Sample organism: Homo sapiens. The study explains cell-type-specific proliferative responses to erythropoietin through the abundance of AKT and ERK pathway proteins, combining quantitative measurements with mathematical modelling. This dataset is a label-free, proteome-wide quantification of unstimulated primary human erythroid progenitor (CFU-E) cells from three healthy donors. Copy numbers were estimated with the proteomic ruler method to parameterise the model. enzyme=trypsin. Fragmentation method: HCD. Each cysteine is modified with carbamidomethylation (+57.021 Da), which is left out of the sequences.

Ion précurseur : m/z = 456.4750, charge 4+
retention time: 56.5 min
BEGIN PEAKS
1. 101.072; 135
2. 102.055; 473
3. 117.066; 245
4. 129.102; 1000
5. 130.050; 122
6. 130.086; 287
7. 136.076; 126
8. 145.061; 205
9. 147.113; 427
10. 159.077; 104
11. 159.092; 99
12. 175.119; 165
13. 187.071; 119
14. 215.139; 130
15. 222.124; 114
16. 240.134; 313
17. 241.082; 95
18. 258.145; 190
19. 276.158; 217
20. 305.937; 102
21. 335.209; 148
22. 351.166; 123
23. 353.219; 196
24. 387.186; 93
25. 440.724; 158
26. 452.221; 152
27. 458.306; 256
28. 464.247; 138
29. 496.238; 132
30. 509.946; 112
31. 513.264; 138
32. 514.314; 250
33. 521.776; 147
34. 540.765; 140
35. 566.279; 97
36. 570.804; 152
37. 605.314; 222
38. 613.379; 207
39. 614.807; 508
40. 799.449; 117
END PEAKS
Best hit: QKLEEDAEM(+15.99)KSLEEK
Conf.: high
Elemental formula: C75H127N19O31S; Theoretical neutral mass: 1821.8666 Da; Intensity explained: 51%; Bonds covered: 5 of 14; Species: Homo sapiens
Annotation:
BEGIN PEAKS
1. 101.072; 135 [a1]
2. 102.055; 473 [imm. E]
3. 117.066; 245 [?]
4. 129.102; 1000 [y1-18]
5. 130.050; 122 [?]
6. 130.086; 287 [y1-17]
7. 136.076; 126 [?]
8. 145.061; 205 [?]
9. 147.113; 427 [y1]
10. 159.077; 104 [?]
11. 159.092; 99 [?]
12. 175.119; 165 [?]
13. 187.071; 119 [?]
14. 215.139; 130 [?]
15. 222.124; 114 [?]
16. 240.134; 313 [b2-17]
17. 241.082; 95 [?]
18. 258.145; 190 [y2-18]
19. 276.158; 217 [y2]
20. 305.937; 102 [?]
21. 335.209; 148 [?]
22. 351.166; 123 [?]
23. 353.219; 196 [b3-17]
24. 387.186; 93 [y3-18]
25. 440.724; 158 [y7^2]
26. 452.221; 152 [parent-17^4]
27. 458.306; 256 [?]
28. 464.247; 138 [?]
29. 496.238; 132 [y8-18^2]
30. 509.946; 112 [?]
31. 513.264; 138 [?]
32. 514.314; 250 [?]
33. 521.776; 147 [?]
34. 540.765; 140 [y9^2]
35. 566.279; 97 [?]
36. 570.804; 152 [?]
37. 605.314; 222 [y5]
38. 613.379; 207 [?]
39. 614.807; 508 [?]
40. 799.449; 117 [?]
END PEAKS